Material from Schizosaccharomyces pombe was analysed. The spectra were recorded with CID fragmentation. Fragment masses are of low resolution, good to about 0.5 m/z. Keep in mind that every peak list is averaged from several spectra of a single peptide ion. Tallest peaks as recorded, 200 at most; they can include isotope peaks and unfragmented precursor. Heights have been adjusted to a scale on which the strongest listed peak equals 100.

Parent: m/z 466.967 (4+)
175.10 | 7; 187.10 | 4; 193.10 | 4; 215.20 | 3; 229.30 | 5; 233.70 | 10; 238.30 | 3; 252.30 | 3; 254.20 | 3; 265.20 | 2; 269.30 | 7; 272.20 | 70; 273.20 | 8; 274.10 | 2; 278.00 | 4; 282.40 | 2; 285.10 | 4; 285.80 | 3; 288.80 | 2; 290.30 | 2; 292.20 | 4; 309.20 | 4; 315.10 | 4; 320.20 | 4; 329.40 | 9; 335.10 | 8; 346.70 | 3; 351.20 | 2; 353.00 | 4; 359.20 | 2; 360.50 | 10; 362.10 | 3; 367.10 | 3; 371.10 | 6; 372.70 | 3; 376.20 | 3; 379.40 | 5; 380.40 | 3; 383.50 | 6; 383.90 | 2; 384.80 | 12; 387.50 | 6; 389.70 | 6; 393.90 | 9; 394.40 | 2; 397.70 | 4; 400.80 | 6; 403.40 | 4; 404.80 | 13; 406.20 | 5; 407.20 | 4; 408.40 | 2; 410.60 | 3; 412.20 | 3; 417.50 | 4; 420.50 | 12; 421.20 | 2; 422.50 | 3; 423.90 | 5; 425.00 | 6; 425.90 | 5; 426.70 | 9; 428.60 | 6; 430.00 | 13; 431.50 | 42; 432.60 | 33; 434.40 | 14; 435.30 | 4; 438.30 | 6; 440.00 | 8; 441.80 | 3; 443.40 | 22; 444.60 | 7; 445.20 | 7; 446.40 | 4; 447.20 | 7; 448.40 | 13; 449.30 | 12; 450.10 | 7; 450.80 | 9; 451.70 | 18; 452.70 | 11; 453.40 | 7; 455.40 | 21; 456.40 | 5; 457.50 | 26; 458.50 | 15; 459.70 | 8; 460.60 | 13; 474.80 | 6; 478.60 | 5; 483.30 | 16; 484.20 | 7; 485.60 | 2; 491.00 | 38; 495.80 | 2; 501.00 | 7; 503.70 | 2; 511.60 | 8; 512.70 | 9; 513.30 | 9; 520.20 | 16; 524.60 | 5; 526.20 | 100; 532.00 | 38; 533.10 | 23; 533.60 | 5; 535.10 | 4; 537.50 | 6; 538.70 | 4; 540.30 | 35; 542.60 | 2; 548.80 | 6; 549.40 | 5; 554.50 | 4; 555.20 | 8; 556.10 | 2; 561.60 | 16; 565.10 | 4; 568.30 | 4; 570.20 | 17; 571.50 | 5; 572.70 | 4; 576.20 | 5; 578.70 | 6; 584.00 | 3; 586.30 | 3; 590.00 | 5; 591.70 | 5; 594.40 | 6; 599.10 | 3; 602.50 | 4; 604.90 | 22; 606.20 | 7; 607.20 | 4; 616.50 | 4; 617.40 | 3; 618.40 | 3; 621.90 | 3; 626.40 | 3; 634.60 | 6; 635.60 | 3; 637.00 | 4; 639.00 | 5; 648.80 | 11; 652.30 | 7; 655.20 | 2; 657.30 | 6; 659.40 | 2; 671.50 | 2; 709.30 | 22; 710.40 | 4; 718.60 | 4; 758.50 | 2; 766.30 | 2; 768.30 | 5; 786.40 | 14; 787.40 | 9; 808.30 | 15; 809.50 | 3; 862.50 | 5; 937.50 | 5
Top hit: FHATLSEVDDHPEDPR
Match confidence: 0.99
Modified residues: none | Bond coverage: 7 of 15 | Organism: Schizosaccharomyces pombe | Residues the ladder does not order: F1-L5, D9-P12, E13-D14
Fragment ions:
175.10: y1
272.20: y2
329.40: b6 2+
393.90: b7 2+
434.40: b8-H2O 2+
443.40: b8 2+
450.80: b12 3+
491.00: y8 2+
540.30: y9 2+
570.20: b5
604.90: y10 2+
786.40: b7
787.40: b7 M+1